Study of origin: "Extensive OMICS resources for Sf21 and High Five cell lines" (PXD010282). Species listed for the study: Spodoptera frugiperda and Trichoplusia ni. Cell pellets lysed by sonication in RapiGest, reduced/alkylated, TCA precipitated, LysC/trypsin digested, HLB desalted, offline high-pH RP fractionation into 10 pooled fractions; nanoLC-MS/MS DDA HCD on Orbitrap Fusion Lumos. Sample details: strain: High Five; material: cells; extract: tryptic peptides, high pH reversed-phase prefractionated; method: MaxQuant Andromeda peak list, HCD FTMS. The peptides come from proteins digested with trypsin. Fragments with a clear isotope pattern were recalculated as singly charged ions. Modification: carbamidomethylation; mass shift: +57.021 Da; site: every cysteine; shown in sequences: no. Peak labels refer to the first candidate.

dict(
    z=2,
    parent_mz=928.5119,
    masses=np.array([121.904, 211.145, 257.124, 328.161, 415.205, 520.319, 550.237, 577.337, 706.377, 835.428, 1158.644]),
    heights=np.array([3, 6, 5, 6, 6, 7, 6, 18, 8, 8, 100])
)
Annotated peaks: 520.319 y4, 577.337 y5 +G, 706.377 y6 +E, 835.428 y7 +E, 1158.644 y10 +PLI, 211.145 int LP, 257.124 int QQ, 328.161 int AQQ
Candidates:
  VSAQQALPLIEEGPLYK | good, 90%
Modified residues: none; Chemical formula: C85H138N20O26; Theoretical neutral mass: 1855.0091 Da; Cleavages seen: 5 of 16; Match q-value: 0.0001; Protein: CDK-activating kinase assembly factor MAT1 (LOC113499156, A0A7E5W3V7); Protein positions: 231-247; Protein's organism: Trichoplusia ni; Order taken from the database: V1-L7, P8-I10, P14-K17